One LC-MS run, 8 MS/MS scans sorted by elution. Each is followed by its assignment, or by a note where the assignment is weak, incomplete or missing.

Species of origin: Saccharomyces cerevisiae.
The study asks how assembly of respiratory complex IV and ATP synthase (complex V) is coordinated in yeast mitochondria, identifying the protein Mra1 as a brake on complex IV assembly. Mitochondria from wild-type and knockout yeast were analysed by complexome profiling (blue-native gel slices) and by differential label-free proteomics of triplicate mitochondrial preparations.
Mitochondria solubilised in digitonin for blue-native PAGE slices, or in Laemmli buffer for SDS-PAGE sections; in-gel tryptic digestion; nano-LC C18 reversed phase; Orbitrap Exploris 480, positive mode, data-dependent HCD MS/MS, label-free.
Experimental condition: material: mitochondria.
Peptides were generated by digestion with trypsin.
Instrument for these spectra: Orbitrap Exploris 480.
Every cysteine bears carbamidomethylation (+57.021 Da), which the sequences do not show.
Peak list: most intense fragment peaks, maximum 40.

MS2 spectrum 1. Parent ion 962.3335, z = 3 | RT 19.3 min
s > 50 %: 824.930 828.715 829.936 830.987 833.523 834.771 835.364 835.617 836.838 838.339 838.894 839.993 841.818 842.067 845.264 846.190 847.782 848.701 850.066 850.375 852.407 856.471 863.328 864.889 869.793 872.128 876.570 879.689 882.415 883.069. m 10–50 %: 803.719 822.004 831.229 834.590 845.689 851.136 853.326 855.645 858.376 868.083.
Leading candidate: none found

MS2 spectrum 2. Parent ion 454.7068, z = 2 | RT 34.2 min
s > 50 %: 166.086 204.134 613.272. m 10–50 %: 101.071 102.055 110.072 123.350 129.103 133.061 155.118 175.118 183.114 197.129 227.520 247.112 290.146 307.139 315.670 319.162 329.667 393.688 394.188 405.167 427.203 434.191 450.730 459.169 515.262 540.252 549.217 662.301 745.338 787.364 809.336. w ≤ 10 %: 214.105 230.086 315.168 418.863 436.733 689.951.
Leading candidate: unassigned

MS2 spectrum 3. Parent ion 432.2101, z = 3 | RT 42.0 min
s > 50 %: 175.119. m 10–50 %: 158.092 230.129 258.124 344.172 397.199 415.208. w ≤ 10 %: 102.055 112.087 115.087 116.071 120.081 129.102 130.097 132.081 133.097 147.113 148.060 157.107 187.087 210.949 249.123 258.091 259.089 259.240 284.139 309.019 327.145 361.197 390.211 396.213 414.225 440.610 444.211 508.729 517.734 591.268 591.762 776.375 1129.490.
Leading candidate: no reliable match

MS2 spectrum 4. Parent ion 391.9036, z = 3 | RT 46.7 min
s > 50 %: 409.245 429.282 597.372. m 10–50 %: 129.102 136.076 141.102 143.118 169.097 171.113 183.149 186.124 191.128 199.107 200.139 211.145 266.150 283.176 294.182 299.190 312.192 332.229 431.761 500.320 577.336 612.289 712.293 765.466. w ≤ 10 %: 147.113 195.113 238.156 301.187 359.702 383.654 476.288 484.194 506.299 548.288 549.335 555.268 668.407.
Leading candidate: no peptide assigned

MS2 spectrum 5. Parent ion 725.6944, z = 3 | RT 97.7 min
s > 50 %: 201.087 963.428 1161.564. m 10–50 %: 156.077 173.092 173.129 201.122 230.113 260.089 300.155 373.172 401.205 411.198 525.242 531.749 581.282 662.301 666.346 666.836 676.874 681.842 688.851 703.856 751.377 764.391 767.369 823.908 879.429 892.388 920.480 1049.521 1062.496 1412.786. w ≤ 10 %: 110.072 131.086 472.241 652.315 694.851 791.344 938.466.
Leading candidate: no reliable match

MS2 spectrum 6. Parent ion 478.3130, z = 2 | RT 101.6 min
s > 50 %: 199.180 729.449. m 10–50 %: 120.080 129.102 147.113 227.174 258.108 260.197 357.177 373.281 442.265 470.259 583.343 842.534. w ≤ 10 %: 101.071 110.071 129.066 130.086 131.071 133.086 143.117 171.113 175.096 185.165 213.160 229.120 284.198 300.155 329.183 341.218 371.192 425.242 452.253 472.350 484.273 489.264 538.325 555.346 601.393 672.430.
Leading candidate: LINEILLK (probable, 90%) or LIENLIIK (outside chance, 5%)
The evidence is split between these peptides.
Elemental formula: C45H82N10O12
Theoretical neutral mass: 954.6114 Da
Bonds covered: 7 of 7
Order taken from the database: none
Marked peaks under the best match: y1-18 = 129.102 | y1-17 = 130.086 | y1 = 147.113 | a2 = 199.180 | b2 = 227.174 | y2 = 260.197 | b3 = 341.218 | INE internal = 357.177 | y3 = 373.281 | a4 = 442.265 | b4-18 = 452.253 | b4 = 470.259 | a5 = 555.346 | b5 = 583.343 | y6 = 729.449 | y7 = 842.534

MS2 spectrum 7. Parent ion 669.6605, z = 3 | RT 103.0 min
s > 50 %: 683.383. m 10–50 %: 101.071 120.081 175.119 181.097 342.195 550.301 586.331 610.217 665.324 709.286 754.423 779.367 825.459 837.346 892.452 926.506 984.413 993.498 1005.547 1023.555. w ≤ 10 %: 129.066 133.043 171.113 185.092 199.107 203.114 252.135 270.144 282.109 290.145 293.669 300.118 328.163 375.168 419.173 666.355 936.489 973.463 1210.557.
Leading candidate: no reliable match

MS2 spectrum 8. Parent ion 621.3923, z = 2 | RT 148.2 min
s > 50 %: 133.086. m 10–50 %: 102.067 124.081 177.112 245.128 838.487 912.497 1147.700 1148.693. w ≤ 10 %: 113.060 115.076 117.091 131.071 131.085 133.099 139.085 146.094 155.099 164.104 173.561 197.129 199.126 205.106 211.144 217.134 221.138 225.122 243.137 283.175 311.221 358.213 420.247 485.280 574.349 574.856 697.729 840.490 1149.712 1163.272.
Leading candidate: none found